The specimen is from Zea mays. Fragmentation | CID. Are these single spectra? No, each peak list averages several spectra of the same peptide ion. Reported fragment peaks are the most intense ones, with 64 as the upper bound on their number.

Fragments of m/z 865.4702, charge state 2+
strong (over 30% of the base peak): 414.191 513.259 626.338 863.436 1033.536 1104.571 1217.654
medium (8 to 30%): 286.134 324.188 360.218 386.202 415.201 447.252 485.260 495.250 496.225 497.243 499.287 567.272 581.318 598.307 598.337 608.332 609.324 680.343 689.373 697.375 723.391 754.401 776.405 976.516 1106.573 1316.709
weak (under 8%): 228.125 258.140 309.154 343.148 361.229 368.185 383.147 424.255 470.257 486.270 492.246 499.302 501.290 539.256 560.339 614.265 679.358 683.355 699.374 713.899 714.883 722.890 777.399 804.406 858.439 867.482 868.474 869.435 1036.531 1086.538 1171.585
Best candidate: DGLQVLAGLSSELSNVK 99%
PTMs: none
Calculated mass: 1728.9258 Da
Intensity explained: 79%
Bonds covered: 12 of 16
Marked peaks: a3 at 258.140, b3 at 286.134, y3 at 360.218, a4 at 386.202, b4 at 414.191, b4 iso1 at 415.201, y4 at 447.252, a5 at 485.260, a5 iso1 at 486.270, b5-H2O at 495.250, b5-NH3 at 496.225, b5 at 513.259, y5 at 560.339, a6 at 598.337, b6-H2O at 608.332, y12++ at 609.324, b6 at 626.338, b7-H2O at 679.358, b7-NH3 at 680.343, y6 at 689.373, b7 at 697.375, y14-H2O++ at 713.899, y14++ at 722.890, y14++ iso1 at 723.391, b8 at 754.401, y7 at 776.405, y7 iso1 at 777.399, y8 at 863.436, b9 at 867.482, b9 iso1 at 868.474, y9 at 976.516, y10 at 1033.536, y11 at 1104.571, y12 at 1217.654, y13 at 1316.709